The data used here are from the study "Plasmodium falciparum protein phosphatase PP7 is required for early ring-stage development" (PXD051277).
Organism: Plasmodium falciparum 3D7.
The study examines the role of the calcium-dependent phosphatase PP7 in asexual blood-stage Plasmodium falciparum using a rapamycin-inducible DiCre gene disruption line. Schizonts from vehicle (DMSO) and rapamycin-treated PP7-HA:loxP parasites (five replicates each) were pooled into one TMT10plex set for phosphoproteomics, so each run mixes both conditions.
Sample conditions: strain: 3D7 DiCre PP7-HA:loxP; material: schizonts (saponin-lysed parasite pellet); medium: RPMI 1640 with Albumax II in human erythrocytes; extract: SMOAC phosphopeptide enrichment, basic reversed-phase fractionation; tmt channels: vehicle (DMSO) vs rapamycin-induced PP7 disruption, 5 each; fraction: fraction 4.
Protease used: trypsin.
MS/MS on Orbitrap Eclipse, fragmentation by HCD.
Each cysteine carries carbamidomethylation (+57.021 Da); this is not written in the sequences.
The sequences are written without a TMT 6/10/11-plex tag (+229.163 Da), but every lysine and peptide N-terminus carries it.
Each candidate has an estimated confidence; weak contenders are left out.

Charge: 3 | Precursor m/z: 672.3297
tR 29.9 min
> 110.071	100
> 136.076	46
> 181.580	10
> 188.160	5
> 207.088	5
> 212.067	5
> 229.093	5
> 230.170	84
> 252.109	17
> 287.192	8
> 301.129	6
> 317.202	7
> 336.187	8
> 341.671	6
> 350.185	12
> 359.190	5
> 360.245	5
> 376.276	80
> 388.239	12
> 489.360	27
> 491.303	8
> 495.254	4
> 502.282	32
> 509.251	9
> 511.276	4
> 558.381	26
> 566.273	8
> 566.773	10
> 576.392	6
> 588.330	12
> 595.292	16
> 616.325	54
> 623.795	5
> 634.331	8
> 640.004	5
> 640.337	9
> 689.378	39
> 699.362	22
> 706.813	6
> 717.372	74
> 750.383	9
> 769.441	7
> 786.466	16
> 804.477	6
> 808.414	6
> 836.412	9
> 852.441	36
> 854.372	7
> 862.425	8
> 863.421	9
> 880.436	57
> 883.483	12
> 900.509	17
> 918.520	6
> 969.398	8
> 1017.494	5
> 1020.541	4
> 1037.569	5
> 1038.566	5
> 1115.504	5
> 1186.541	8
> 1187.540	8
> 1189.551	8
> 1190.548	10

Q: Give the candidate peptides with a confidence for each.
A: GTNNTYHNNNS[+79.9663]IK [almost certain, 99%]

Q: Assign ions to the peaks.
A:
ion	m/z
H immonium	110.071
Y immonium	136.076
int NN	229.093
whole tag	230.170
int HN	252.109
b1	287.192
int YH	301.129
a2	360.245
y1	376.276
b2	388.239
y2	489.360
b3	502.282
b7++	509.251
y3-H3PO4	558.381
b8++	566.273
b8++ isotope	566.773
a4	588.330
b4	616.325
a5	689.378
b5-H2O	699.362
b5	717.372
y5-H3PO4	786.466
a6	852.441
b6-H2O	862.425
b6	880.436
y6-H3PO4	900.509
b7	1017.494
y7-H3PO4	1037.569
y7-H3PO4 isotope	1038.566

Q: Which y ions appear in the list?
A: y1 and y2.

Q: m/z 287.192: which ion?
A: m/z 287.192 = b1; the first residue (G), charge 1+.

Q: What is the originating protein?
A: Bromodomain protein 2, putative (PF3D7_1212900, Q8I5S4), residues 376 to 388.